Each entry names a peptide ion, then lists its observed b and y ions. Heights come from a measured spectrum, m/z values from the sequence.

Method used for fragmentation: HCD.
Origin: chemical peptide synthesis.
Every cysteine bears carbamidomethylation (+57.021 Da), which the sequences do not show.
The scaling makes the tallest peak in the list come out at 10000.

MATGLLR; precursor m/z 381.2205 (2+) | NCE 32
175.119 [3799] <y1>
203.085 [2200] <b2>
288.203 [1100] <y2>
304.133 [300] <b3>
401.287 [900] <y3>
458.309 [4099] <y4>
559.356 [10000] <y5>
630.393 [7598] <y6>

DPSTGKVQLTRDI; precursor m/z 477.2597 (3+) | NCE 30
132.102 [400] <y1>
213.087 [2300] <b2>
300.119 [900] <b3>
403.230 [500] <y3>
486.795 [1000] <y8++>
504.278 [2700] <y4>
515.306 [3601] <y9++>
565.830 [4099] <y10++>
592.325 [200] <b11++>
609.346 [10000] <y11++>
617.362 [2800] <y5>
657.872 [600] <y12++>
745.420 [2900] <y6>
844.489 [2700] <y7>
1029.605 [300] <y9>

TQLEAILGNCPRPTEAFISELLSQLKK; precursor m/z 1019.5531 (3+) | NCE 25
230.114 [6362] <b2>
343.198 [2727] <b3>
472.240 [1818] <b4>
543.277 [2727] <b5>
656.361 [3635] <b6>
769.445 [1818] <b7>
979.060 [1818] <y17++>
1059.075 [909] <y18++>
1116.096 [1818] <y19++>
1144.607 [10000] <y20++>
1201.149 [7271] <y21++>
1257.691 [3635] <y22++>
1293.210 [3635] <y23++>
1357.731 [2727] <y24++>
1414.273 [4546] <y25++>

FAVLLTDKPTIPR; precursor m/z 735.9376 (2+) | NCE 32
175.119 [500] <y1>
219.113 [7402] <b2>
272.172 [2600] <y2>
318.181 [8799] <b3>
356.229 [200] <y6++>
385.256 [200] <y3>
413.743 [100] <y7++>
431.265 [3000] <b4>
464.267 [900] <y8++>
486.303 [300] <y4>
520.809 [2500] <y9++>
544.349 [600] <b5>
577.351 [4099] <y10++>
583.356 [7002] <y5>
626.885 [3201] <y11++>
645.397 [200] <b6>
662.403 [1400] <y12++>
711.451 [9199] <y6>
760.424 [200] <b7>
826.478 [4099] <y7>
888.519 [200] <b8>
927.526 [10000] <y8>
1040.610 [7900] <y9>
1153.694 [4500] <y10>
1199.703 [200] <b11>
1252.762 [900] <y11>

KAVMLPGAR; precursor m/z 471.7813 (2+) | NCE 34
175.119 [3899] <y1>
200.139 [2034] <b2>
246.156 [170] <y2>
299.208 [1865] <b3>
303.178 [847] <y3>
400.230 [10000] <y4>
430.248 [847] <b4>
513.314 [4238] <y5>
543.332 [847] <b5>
644.355 [8642] <y6>
743.423 [10000] <y7>
814.460 [10000] <y8>

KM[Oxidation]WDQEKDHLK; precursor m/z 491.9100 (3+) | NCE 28
147.113 [5910] <y1>
260.197 [2500] <y2>
276.138 [1136] <b2>
320.692 [682] <y5++>
385.214 [227] <y6++>
397.256 [3524] <y3>
449.243 [1819] <y7++>
462.217 [455] <b3>
506.757 [1023] <y8++>
512.283 [3069] <y4>
539.237 [2046] <b8++>
577.244 [3524] <b4>
599.796 [4772] <y9++>
607.767 [4772] <b9++>
640.378 [2614] <y5>
664.309 [5569] <b10++>
673.314 [10000] <y10++>
705.302 [682] <b5>
769.420 [1819] <y6>
834.345 [682] <b6>
897.479 [455] <y7>
1012.506 [796] <y8>

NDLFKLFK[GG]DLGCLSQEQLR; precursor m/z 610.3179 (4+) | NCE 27
175.119 [1500] <y1>
230.077 [3899] <b2>
288.203 [1300] <y2>
337.185 [1100] <y5++>
343.161 [3201] <b3>
380.701 [1300] <y6++>
416.262 [2800] <y3>
490.230 [800] <b4>
545.304 [7500] <y4>
618.325 [1200] <b5>
650.347 [500] <y15+++>
673.363 [9102] <y5>
699.370 [600] <y16+++>
703.377 [500] <b11++>
731.409 [1801] <b6>
737.065 [1600] <y17+++>
760.395 [10000] <y6>
780.894 [600] <y12++>
783.393 [2300] <b12++>
839.935 [800] <b13++>
873.479 [1600] <y7>
878.477 [1200] <b7>
883.451 [800] <b14++>
1090.531 [900] <y9>

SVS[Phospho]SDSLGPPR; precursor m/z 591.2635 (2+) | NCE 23
175.119 [1000] <y1>
187.108 [5298] <b2>
272.172 [800] <y2>
354.106 [1400] <b3>
369.224 [6602] <y3>
426.246 [10000] <y4>
498.213 [700] <y9++>
539.330 [2200] <y5>
547.748 [1200] <y10++>
556.165 [1000] <b5>
626.362 [2600] <y6>
643.197 [900] <b6>
741.389 [1899] <y7>
756.281 [1000] <b7>
813.303 [900] <b8>
828.421 [2300] <y8>
995.419 [9702] <y9>

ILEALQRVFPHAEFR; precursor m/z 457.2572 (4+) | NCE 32
175.119 [1400] <y1>
227.175 [4800] <b2>
322.187 [2800] <y2>
330.167 [1500] <y5++>
356.218 [600] <b3>
378.693 [3101] <y6++>
451.230 [1300] <y3>
452.227 [500] <y7++>
467.258 [600] <y11+++>
490.937 [2900] <y12+++>
522.267 [6802] <y4>
533.951 [5400] <y13+++>
571.646 [3799] <y14+++>
579.812 [700] <y9++>
643.841 [2600] <y10++>
659.326 [3899] <y5>
700.383 [4900] <y11++>
735.902 [10000] <y12++>
756.379 [4700] <y6>
800.423 [5601] <y13++>
826.451 [1300] <b14++>
903.447 [700] <y7>
1002.516 [200] <y8>

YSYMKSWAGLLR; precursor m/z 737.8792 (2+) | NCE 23
175.119 [1300] <y1>
251.103 [600] <b2>
288.203 [500] <y2>
401.287 [200] <y3>
414.166 [3701] <b3>
458.309 [1899] <y4>
465.780 [900] <y8++>
529.346 [1700] <y5>
531.300 [1400] <y9++>
545.206 [1500] <b4>
612.832 [6401] <y10++>
656.348 [3501] <y11++>
673.301 [1700] <b5>
715.425 [3000] <y6>
760.333 [1500] <b6>
802.457 [10000] <y7>
930.552 [4700] <y8>
946.413 [600] <b7>
1017.450 [900] <b8>
1061.592 [2300] <y9>
1074.471 [300] <b9>
1187.555 [300] <b10>
1224.656 [900] <y10>
1300.639 [800] <b11>